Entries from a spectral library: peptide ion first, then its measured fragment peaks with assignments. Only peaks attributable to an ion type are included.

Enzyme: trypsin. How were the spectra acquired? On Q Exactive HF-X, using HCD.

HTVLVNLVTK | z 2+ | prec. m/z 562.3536
110.07 999 imm. H
129.10 742 y1-H2O
130.09 122 y1-NH3
147.11 292 y1
239.12 346 b2
248.16 311 y2
553.35 549 parent-H2O^2
664.39 184 b6
777.47 120 b7
885.59 202 y8
986.63 155 y9
Reliability: near certain